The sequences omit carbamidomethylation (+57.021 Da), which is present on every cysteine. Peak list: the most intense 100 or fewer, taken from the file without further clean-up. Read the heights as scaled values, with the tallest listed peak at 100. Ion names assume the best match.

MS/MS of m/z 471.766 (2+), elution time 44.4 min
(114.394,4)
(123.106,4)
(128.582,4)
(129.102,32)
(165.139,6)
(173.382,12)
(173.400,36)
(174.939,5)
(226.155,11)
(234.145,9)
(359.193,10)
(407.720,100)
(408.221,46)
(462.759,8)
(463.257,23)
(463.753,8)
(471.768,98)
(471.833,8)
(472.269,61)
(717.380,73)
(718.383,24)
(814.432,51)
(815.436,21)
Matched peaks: y2 +SK = 234.145, y7 = 717.380, y7^2+ = 359.193, y8 +P = 814.432, y8^2+ = 407.720, b2 +KP = 226.155, y1-H2O = 129.102, precursor-H2O^2+ = 462.759, precursor-NH3^2+ = 463.257, precursor^2+ = 471.768, y8^2+ isotope = 408.221, precursor^2+ isotope = 472.269, y7 isotope = 718.383, y8 isotope = 815.436
Peptide call: KPPASEVSK
Confidence in the match: 90%
Modifications: none; Cleavages seen: 3 of 8; Species: Ferrimicrobium acidiphilum

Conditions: Species of origin: Ferrimicrobium acidiphilum DSM 19497. Recorded for this sample: run type: fraction series; strain: DSM 19497; material: cells; fraction: basic reverse phase fraction 12. For digestion, trypsin was used. MS2 spectra: HCD, acquired on Orbitrap Fusion.